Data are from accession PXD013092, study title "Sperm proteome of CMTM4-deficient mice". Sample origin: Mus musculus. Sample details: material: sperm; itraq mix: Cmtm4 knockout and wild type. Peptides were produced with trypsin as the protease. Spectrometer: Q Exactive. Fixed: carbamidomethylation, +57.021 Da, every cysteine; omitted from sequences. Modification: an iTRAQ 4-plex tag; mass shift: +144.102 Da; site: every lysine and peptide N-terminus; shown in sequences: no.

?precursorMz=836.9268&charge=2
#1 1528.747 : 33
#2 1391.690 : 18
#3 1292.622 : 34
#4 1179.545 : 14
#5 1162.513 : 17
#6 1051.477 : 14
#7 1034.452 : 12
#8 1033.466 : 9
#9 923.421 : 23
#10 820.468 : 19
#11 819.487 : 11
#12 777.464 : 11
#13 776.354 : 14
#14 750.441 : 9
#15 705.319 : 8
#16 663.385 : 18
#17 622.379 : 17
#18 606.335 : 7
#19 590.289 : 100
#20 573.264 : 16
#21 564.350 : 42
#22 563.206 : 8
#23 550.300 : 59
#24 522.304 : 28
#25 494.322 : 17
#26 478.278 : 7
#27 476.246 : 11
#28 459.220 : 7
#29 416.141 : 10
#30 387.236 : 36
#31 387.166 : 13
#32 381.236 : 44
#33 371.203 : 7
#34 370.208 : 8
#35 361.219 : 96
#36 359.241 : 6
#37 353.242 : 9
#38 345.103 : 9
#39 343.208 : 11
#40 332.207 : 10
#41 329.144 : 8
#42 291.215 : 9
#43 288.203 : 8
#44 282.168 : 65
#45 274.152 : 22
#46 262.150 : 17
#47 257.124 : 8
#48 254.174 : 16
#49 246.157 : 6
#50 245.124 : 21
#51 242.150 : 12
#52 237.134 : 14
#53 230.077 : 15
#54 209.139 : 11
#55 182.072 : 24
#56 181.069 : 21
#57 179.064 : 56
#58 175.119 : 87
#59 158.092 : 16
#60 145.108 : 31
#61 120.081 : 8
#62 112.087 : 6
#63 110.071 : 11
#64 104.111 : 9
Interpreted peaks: y5 = 590.289; y3 = 361.219; y1 = 175.119; b1 = 282.168; b2 = 381.236; y11 = 1292.622; cleaved tag = 145.108; y8 = 923.421; y2-NH3 = 245.124; y12 = 1391.690; b3 = 494.322; y2 = 262.150; b4 = 622.379; y10-NH3 = 1162.513; a1 = 254.174; y5-NH3 = 573.264; y1-NH3 = 158.092; internal DN = 230.077; y9 = 1051.477; y7 = 776.354; y10 = 1179.545; internal LQ = 242.150; y9-NH3 = 1034.452; y4 = 476.246; y3-H2O = 343.208; Imm-H = 110.071; internal ADND = 416.141; internal DND = 345.103; a2 = 353.242; b5 = 750.441; y9-H2O = 1033.466; Imm-F = 120.081; y6 = 705.319; internal LQQ = 370.208; internal NDV = 329.144; internal QQ = 257.124; y4-NH3 = 459.220; Imm-R-NH3 = 112.087
Match: HVLQQFADNDVSR [confident]
Modified residues: only the fixed ones
Chemical formula: C69[13C]3H113N22[15N]O23
Theoretical neutral mass: 1671.8451 Da
Precursor error: -3.6 ppm
Intensity explained: 63%
Source protein: Peroxisomal multifunctional enzyme type 2 (Hsd17b4, P51660)
Location: 542-554
Precursor neutral mass: 1671.839 Da